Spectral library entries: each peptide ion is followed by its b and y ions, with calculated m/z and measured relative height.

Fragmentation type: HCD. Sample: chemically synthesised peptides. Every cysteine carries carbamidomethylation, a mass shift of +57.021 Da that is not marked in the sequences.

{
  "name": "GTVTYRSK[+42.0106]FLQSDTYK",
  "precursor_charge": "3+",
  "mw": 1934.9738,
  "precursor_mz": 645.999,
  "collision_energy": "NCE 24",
  "masses": [159.076, 258.145, 359.193, 411.224, 427.716, 468.251, 501.251, 541.785, 613.283, 678.357, 707.870, 741.341, 789.402, 839.925, 854.425, 889.460, 935.495, 1001.494, 1082.563],
  "heights": [700, 400, 300, 200, 300, 400, 200, 300, 800, 300, 600, 1300, 3000, 10000, 900, 4700, 400, 900, 400],
  "annotation": ["b2", "b3", "b4", "y3", "y7++", "b8++", "y8++", "b9++", "y5", "b6", "y11++", "y6", "y12++", "y13++", "y7", "y14++", "b8", "y8", "b9"]
}

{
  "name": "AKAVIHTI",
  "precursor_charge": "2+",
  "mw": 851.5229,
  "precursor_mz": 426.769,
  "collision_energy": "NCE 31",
  "masses": [132.102, 200.139, 233.150, 271.176, 310.698, 327.203, 361.221, 370.208, 391.250, 483.293, 582.361, 620.388, 653.398],
  "heights": [1489, 6064, 3086, 1489, 1383, 1170, 1064, 10000, 1595, 1383, 1383, 1277, 9683],
  "annotation": ["y1", "b2", "y2", "b3", "b6++", "y6++", "b7++", "y3", "y7++", "y4", "y5", "b6", "y6"]
}

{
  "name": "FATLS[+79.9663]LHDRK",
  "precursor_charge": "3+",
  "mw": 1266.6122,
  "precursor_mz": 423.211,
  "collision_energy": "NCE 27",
  "masses": [147.113, 219.113, 278.154, 303.214, 334.696, 418.195, 525.261, 555.300, 560.779, 668.384, 835.382],
  "heights": [5000, 8799, 1500, 4900, 1200, 1100, 10000, 5801, 7900, 3401, 1000],
  "annotation": ["y1", "b2", "y4++", "y2", "y5++", "y6++", "y8++", "y4", "y9++", "y5", "y6"]
}

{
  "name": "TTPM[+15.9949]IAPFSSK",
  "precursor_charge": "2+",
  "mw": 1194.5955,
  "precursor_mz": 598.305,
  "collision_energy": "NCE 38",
  "masses": [147.113, 203.103, 234.145, 321.177, 448.731, 468.245, 497.257, 565.298, 636.335, 749.419, 896.455, 993.507],
  "heights": [2600, 1400, 2600, 2800, 400, 900, 5400, 10000, 5298, 4600, 1500, 400],
  "annotation": ["y1", "b2", "y2", "y3", "y8++", "y4", "y9++", "y5", "y6", "y7", "y8", "y9"]
}

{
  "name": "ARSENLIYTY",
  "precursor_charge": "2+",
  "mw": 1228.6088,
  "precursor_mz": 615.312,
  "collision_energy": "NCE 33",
  "masses": [182.081, 228.146, 279.635, 283.129, 336.177, 392.719, 444.220, 446.192, 524.775, 558.263, 671.347, 672.360, 784.431, 947.495, 1048.542],
  "heights": [3401, 200, 100, 4500, 500, 100, 400, 400, 200, 1801, 7402, 1400, 10000, 4800, 700],
  "annotation": ["y1", "b2", "b5++", "y2", "b6++", "b7++", "b4", "y3", "b9++", "b5", "b6", "y5", "b7", "b8", "b9"]
}

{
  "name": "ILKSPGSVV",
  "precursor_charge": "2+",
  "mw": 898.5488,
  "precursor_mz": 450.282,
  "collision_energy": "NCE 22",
  "masses": [118.086, 217.155, 227.175, 342.208, 355.270, 391.742, 393.740, 458.261, 545.293, 596.377, 673.388, 683.409, 782.477, 786.472],
  "heights": [2400, 1000, 4800, 500, 100, 2900, 200, 800, 500, 200, 10000, 2800, 3000, 2600],
  "annotation": ["y1", "y2", "b2", "b7++", "b3", "b8++", "y8++", "y5", "y6", "b6", "y7", "b7", "b8", "y8"]
}

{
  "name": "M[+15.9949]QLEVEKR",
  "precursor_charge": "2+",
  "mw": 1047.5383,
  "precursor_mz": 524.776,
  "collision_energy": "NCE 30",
  "masses": [175.119, 276.101, 303.214, 387.229, 389.185, 432.257, 451.259, 518.228, 531.325, 660.367, 773.452, 901.510],
  "heights": [2400, 4199, 3899, 300, 2600, 1600, 600, 1200, 2800, 7100, 10000, 1500],
  "annotation": ["y1", "b2", "y2", "y6++", "b3", "y3", "y7++", "b4", "y4", "y5", "y6", "y7"]
}

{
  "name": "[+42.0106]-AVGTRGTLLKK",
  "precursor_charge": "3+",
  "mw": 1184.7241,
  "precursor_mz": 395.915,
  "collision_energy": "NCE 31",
  "masses": [147.113, 213.123, 275.208, 388.292, 458.801, 487.311, 501.376, 536.846],
  "heights": [1700, 400, 900, 300, 700, 10000, 100, 3701],
  "annotation": ["y1", "b2", "y2", "y3", "y8++", "y9++", "y4", "y10++"]
}

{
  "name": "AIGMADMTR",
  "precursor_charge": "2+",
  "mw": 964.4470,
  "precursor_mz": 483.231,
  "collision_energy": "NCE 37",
  "masses": [175.119, 185.128, 242.150, 276.167, 407.207, 522.234, 593.271, 724.312, 781.333],
  "heights": [1400, 1700, 1500, 400, 3401, 1000, 2600, 800, 10000],
  "annotation": ["y1", "b2", "b3", "y2", "y3", "y4", "y5", "y6", "y7"]
}

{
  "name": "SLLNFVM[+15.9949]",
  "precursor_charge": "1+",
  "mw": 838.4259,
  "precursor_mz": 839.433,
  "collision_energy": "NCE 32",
  "masses": [166.053, 201.123, 265.122, 314.207, 412.190, 428.250, 526.233, 575.319, 674.387],
  "heights": [8101, 6602, 10000, 3101, 2800, 4099, 1400, 6802, 600],
  "annotation": ["y1", "b2", "y2", "b3", "y3", "b4", "y4", "b5", "b6"]
}

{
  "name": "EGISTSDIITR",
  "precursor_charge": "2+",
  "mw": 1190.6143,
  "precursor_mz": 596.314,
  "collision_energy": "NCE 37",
  "masses": [175.119, 187.071, 276.167, 300.155, 387.187, 389.251, 502.335, 617.362, 704.394, 805.441, 892.473, 1005.557, 1062.579],
  "heights": [1700, 3101, 1500, 400, 100, 2100, 5298, 2200, 5400, 4299, 10000, 400, 300],
  "annotation": ["y1", "b2", "y2", "b3", "b4", "y3", "y4", "y5", "y6", "y7", "y8", "y9", "y10"]
}

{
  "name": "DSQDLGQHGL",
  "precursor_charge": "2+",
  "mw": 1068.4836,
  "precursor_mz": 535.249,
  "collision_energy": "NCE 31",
  "masses": [132.102, 189.123, 203.066, 312.677, 326.182, 331.125, 434.220, 446.152, 454.241, 477.736, 511.262, 559.236, 624.346, 739.373, 867.432],
  "heights": [200, 300, 2700, 500, 5801, 1300, 1100, 3401, 700, 400, 10000, 500, 4900, 8101, 1000],
  "annotation": ["y1", "y2", "b2", "y6++", "y3", "b3", "y8++", "b4", "y4", "y9++", "y5", "b5", "y6", "y7", "y8"]
}